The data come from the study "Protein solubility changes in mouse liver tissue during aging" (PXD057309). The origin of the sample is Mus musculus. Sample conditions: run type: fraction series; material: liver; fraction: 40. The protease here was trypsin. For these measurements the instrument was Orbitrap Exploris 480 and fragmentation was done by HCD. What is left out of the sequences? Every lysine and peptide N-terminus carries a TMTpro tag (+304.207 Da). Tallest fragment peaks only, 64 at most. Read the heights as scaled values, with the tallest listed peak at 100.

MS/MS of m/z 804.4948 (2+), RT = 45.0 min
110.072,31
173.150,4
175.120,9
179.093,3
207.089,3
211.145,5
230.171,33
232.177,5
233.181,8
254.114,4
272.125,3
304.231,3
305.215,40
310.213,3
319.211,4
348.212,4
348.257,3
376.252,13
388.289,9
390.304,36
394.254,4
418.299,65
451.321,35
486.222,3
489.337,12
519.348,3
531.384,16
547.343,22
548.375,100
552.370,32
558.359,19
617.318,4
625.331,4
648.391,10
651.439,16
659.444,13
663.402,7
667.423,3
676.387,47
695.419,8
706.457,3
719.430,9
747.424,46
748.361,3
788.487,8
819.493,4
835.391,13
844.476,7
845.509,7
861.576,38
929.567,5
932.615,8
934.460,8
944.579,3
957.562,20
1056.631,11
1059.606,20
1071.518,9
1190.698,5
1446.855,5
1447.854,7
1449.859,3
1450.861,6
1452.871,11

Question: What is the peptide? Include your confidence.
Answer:
#1 LEEAPLVTK, probability 90%

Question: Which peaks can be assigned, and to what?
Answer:
| m/z | ion |
|---|---|
| 211.145 | internal PL |
| 305.215 | tag ion |
| 310.213 | internal PLV |
| 390.304 | a1 |
| 418.299 | b1 |
| 451.321 | y1 |
| 519.348 | a2 |
| 547.343 | b2 |
| 552.370 | y2 |
| 648.391 | a3 |
| 651.439 | y3 |
| 676.387 | b3 |
| 719.430 | a4 |
| 747.424 | b4 |
| 844.476 | b5 |
| 861.576 | y5 |
| 929.567 | a6 |
| 932.615 | y6 |
| 957.562 | b6 |
| 1056.631 | b7 |
| 1190.698 | y8 |
Probable second peptide in the scan: ILQEGVDPK/2 at m/z 803.99, with b2 531.384, y2 548.375, b3 659.444, y3 663.402, b4 788.487, y5 819.493, b5 845.509, b6 944.579, b7 1059.606